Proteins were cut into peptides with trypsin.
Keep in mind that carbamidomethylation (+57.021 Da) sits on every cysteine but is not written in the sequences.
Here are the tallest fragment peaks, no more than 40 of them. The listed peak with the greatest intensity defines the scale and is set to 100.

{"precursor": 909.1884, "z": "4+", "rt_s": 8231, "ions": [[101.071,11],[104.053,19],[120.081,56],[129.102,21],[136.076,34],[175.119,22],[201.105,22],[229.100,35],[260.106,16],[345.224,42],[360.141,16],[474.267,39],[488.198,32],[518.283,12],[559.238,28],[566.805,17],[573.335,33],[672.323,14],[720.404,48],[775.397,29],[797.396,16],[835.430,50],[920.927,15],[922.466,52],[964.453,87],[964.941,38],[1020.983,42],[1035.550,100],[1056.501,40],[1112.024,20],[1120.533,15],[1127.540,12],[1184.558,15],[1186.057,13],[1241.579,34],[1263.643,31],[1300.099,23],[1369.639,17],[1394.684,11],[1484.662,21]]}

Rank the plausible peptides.
KIEFEQFLPMMQAISNNKDQGGYEDFVEGLR
Assignment confidence: 99%
Runners-up: -

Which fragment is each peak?
y1: 175.119
y3: 345.224
y4: 474.267
y5: 573.335
y6: 720.404
y7: 835.430
y9: 1127.540
y10: 1184.558
y11: 1241.579
y12: 1369.639
y13: 1484.662
y16^2: 920.927
y18^2: 1020.983
y19^2: 1056.501
y20^2: 1120.533
y21^2: 1186.057
y23^2: 1300.099
b6: 775.397
b7: 922.466
b8: 1035.550
b8^2: 518.283
b9^2: 566.805
b10: 1263.643
b11: 1394.684
b13^2: 797.396
y20-NH3^2: 1112.024
internal-PM-CO: 201.105
internal-PM: 229.100
internal-MQ: 260.106
internal-PMM: 360.141
internal-PMMQ: 488.198
internal-PMMQA: 559.238
internal-PMMQAI: 672.323
immonium Q: 101.071
immonium M: 104.053
immonium F: 120.081
immonium Y: 136.076

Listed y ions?
y1, y3, y4, y5, y6, y7, y9, y10, y11, y12, y13, y16, y18, y19, y20, y21 and y23.